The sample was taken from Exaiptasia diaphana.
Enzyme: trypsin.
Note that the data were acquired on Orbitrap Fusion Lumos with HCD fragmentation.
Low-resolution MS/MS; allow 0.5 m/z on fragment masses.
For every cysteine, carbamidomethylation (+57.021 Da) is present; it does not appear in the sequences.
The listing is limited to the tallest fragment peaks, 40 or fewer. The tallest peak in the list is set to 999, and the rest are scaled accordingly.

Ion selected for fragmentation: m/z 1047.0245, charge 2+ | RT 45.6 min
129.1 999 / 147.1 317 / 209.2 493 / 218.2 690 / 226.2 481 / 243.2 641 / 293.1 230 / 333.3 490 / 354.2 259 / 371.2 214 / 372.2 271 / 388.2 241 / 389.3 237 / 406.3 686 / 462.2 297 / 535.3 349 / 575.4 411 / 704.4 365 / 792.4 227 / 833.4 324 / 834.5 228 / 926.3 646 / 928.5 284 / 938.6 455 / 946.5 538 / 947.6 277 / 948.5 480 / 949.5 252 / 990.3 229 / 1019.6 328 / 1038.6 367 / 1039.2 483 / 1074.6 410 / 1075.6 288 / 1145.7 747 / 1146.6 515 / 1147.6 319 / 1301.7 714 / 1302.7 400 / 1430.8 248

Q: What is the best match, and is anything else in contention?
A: NKYEQEGVAKLEELEDAK, 0.99

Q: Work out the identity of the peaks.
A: 129.1 = y1-H2O+, 1145.7 = y10+, 1301.7 = y12+, 218.2 = y2+, 406.3 = b3+, 926.3 = y16++, 243.2 = b2+, 946.5 = y8+, 1146.6 = y10+ 13C, 333.3 = y3+, 226.2 = b2-NH3+, 948.5 = b8+, 938.6 = b16++, 575.4 = y5+, 1074.6 = y9+, 1302.7 = y12+ 13C, 704.4 = y6+, 535.3 = b4+, 1019.6 = b9+, 833.4 = y7+, 147.1 = y1+, 462.2 = y4+, 1075.6 = y9+ 13C, 928.5 = y8-H2O+, 947.6 = y8+ 13C, 949.5 = b8+ 13C, 1430.8 = y13+, 388.2 = b3-H2O+, 990.3 = y17++, 792.4 = b6+

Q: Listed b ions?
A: b2, b3, b4, b6, b8, b9 and b16.

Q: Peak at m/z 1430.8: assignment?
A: m/z 1430.8 is assigned as y13+, that is, the last 13 residues (EGVAKLEELEDAK), charge 1+.

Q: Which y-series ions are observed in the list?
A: y1, y2, y3, y4, y5, y6, y7, y8, y9, y10, y12, y13, y16 and y17.

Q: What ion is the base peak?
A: For m/z 129.1, the assignment is y1-H2O+: the last residue (K), charge 1+ after loss of water.